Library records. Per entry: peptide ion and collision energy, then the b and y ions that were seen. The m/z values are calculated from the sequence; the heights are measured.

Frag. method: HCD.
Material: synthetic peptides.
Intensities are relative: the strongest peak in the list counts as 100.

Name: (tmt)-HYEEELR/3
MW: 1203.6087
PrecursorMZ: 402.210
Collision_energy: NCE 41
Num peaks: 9
175.12 100 y1
184.12 17 b1 2+
288.20 49 y2
367.23 97 b1
417.25 14 y3
530.29 8 b2
546.29 20 y4
659.34 5 b3
675.33 12 y5

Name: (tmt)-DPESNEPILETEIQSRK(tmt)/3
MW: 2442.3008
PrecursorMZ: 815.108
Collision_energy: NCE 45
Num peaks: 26
345.20 100 b1
374.24 1 y4 2+
376.28 33 y1
430.78 5 y5 2+
442.25 10 b2
532.38 3 y2
545.82 4 y7 2+
571.29 31 b3
610.35 1 y8 2+
619.41 4 y3
658.32 20 b4
666.89 3 y9 2+
723.43 1 y10 2+
747.47 6 y4
771.96 4 y11 2+
772.37 33 b5
860.55 10 y5
901.41 48 b6
989.59 4 y6
998.46 7 b7
1090.64 12 y7
1111.55 5 b8
1219.68 9 y8
1332.77 10 y9
1445.85 3 y10
1542.91 10 y11

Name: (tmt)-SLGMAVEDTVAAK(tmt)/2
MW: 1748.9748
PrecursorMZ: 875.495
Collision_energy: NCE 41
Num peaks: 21
317.20 100 b1
376.28 77 y1
430.29 46 b2
447.31 63 y2
487.31 97 b3
518.35 60 y3
617.42 14 y4
618.35 89 b4
689.39 94 b5
718.47 31 y5
788.45 37 b6
833.49 11 y6
917.50 17 b7
962.54 11 y7
1032.52 43 b8
1061.60 6 y8
1132.64 6 y9
1133.57 20 b9
1232.64 6 b10
1303.68 6 b11
1320.70 3 y11

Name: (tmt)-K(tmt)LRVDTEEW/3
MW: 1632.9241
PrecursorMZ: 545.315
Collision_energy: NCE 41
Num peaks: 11
205.10 35 y1
294.22 10 b1 2+
350.76 12 b2 2+
428.81 12 b3 2+
478.34 6 b4 2+
535.86 100 b5 2+
586.38 17 b6 2+
587.43 10 b1
650.90 46 b7 2+
700.51 4 b2
715.42 15 b8 2+

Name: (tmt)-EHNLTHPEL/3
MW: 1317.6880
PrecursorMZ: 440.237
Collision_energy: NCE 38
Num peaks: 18
132.10 29 y1
248.64 36 b2 2+
261.14 10 y2
305.66 91 b3 2+
358.20 53 y3
359.21 100 b1
362.20 22 b4 2+
412.73 13 b5 2+
481.26 15 b6 2+
495.26 6 y4
496.27 77 b2
596.30 3 y5
610.31 50 b3
709.39 2 y6
723.40 33 b4
823.43 5 y7
824.45 39 b5
961.51 2 b6

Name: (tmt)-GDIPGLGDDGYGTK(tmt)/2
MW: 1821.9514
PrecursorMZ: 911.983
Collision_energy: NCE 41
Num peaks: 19
287.19 5 b1
376.28 10 y1
402.22 100 b2
477.32 5 y2
515.30 14 b3
534.34 11 y3
612.36 2 b4
669.38 5 b5
697.41 3 y4
754.43 15 y5
782.46 2 b6
869.46 4 y6
954.51 2 b8
984.48 1 y7
1041.51 3 y8
1069.54 2 b9
1154.59 1 y9
1211.61 1 y10
1308.66 4 y11

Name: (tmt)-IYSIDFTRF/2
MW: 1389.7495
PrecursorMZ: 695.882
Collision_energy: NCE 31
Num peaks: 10
343.25 33 b1
506.32 11 b2
570.30 78 y4
593.35 11 b3
613.34 22 b8 2+
706.43 11 b4
821.46 100 b5
885.45 11 y7
968.53 11 b6
1048.51 44 y8

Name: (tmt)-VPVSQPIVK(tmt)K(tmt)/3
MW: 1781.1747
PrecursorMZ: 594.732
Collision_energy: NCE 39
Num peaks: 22
329.24 94 b1
367.27 4 y2 2+
376.28 17 y1
416.80 6 y3 2+
426.29 2 b2
473.35 1 y4 2+
521.87 48 y5 2+
525.36 9 b3
585.90 5 y6 2+
612.39 8 b4
629.42 28 y7 2+
678.95 7 y8 2+
703.96 3 b9 2+
727.48 100 y9 2+
733.53 13 y2
740.45 14 b5
832.60 11 y3
945.69 3 y4
950.59 1 b7
1042.74 22 y5
1049.66 1 b8
1257.83 3 y7

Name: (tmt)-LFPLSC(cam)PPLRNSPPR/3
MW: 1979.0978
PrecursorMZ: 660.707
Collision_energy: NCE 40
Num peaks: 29
175.12 36 y1
272.17 4 y2
343.25 71 b1
363.70 1 y6 2+
369.22 21 y3
420.25 2 y7 2+
456.26 11 y4
468.77 2 y8 2+
490.32 100 b2
517.30 20 y9 2+
570.30 12 y5
587.38 3 b3
597.31 4 y10 2+
640.83 9 y11 2+
697.37 5 y12 2+
700.46 27 b4
705.91 4 b10 2+
745.90 49 y13 2+
762.93 6 b11 2+
787.49 19 b5
806.45 11 b12 2+
819.43 31 y14 2+
903.50 9 b14 2+
936.54 3 y8
947.52 11 b6
1033.59 9 y9
1193.62 3 y10
1280.65 2 y11
1490.79 3 y13